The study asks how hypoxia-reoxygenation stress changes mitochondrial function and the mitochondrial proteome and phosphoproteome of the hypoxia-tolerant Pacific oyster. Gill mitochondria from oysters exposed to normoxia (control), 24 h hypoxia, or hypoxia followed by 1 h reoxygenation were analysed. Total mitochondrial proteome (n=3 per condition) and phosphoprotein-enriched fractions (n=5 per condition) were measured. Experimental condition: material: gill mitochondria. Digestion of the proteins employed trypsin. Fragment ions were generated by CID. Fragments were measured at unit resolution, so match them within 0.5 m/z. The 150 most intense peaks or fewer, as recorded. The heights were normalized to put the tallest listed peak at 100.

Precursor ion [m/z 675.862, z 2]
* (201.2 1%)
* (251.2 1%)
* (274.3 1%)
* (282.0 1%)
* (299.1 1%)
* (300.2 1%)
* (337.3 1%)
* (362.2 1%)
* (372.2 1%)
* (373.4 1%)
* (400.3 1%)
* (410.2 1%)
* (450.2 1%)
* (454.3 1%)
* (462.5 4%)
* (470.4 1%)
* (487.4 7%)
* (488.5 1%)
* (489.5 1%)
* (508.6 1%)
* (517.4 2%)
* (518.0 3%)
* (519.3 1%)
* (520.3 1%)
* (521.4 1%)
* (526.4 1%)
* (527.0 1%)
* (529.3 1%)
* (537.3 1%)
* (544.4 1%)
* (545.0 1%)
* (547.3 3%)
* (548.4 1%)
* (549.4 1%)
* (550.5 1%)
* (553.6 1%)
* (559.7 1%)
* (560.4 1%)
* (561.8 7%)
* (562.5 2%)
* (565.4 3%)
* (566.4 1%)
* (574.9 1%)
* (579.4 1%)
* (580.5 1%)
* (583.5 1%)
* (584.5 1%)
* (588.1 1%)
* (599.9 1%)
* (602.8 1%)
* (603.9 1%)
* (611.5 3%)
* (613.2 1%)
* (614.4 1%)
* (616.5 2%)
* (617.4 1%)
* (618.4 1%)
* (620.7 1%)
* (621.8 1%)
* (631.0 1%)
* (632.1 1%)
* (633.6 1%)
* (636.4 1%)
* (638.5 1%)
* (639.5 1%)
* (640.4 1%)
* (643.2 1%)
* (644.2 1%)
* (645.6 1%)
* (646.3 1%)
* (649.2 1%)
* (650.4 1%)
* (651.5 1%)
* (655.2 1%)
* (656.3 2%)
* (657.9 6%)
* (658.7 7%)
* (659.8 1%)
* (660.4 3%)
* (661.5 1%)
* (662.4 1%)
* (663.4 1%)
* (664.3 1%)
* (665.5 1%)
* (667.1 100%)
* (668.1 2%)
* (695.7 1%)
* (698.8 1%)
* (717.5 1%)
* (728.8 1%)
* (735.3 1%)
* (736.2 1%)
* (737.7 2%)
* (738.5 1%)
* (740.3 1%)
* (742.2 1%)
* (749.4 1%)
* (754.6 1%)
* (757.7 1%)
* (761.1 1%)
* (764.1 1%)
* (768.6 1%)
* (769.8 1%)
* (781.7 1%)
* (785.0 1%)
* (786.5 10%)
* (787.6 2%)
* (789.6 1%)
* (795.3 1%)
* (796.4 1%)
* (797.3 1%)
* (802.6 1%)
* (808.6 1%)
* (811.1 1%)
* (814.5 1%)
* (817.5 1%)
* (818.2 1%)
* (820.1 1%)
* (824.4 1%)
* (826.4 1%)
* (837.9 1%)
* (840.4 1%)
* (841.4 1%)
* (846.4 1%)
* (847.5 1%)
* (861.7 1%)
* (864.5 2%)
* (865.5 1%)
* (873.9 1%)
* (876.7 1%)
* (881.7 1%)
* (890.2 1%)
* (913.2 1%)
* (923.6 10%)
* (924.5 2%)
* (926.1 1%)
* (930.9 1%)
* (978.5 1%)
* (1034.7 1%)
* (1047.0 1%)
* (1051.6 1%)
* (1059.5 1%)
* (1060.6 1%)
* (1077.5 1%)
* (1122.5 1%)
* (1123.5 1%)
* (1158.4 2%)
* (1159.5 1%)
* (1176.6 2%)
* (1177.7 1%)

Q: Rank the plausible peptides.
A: EVAQHLGENVVR, 99%

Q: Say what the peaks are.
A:
m/z 487.4: y4
m/z 786.5: y7
m/z 923.6: y8
m/z 462.5: y8++
m/z 561.8: y10++
m/z 611.5: y11++
m/z 565.4: b5
m/z 864.5: b8
m/z 1176.6: b11
m/z 656.3: y6-NH3
m/z 517.4: y9-H2O++
m/z 547.3: b5-H2O
m/z 660.4: b6-H2O
m/z 667.1: prec-H2O++
m/z 488.5: y4 iso1
m/z 548.4: b5-H2O iso1
m/z 566.4: b5 iso1
m/z 661.5: b6-H2O iso1
m/z 787.6: y7 iso1
m/z 865.5: b8 iso1
m/z 924.5: y8 iso1
m/z 1177.7: b11 iso1

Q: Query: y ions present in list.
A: y4, y7, y8, y10 and y11.